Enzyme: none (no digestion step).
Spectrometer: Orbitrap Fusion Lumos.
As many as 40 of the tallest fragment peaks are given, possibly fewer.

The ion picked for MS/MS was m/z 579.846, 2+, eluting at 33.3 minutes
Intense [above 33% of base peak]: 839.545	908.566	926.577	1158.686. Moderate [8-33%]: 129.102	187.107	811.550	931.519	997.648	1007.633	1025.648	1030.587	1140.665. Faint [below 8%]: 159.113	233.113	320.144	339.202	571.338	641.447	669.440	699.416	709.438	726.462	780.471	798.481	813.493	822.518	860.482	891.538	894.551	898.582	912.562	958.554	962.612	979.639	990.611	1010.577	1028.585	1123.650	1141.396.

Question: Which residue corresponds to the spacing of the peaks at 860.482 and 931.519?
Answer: It works out to 71.037, which fits alanine (A) (residue mass 71.037).

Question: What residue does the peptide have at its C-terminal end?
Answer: Aspartate [D].

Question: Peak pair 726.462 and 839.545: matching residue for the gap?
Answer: The step is 113.083; leucine or isoleucine (L/I) has residue mass 113.084 and matches it.

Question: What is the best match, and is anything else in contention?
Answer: KVARTIGISVD (high, 99%)

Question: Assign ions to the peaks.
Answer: [(159.113, "internal SV-CO"), (187.107, "internal SV"), (233.113, "y2"), (320.144, "y3"), (641.447, "a6"), (669.440, "b6"), (709.438, "b7-NH3"), (726.462, "b7"), (811.550, "a8"), (822.518, "b8-NH3"), (839.545, "b8"), (860.482, "y8"), (898.582, "a9"), (908.566, "b9-H2O"), (926.577, "b9"), (931.519, "y9"), (997.648, "a10"), (1007.633, "b10-H2O"), (1025.648, "b10"), (1030.587, "y10"), (1158.686, "prec")]

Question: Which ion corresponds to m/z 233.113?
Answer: The ion at m/z 233.113 is y2, corresponding to the last 2 residues (VD), charge 1+.

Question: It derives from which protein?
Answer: Large ribosomal subunit protein eL13 (RPL13, P26373), residues 89 to 99.

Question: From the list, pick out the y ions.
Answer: y2, y3, y8, y9 and y10.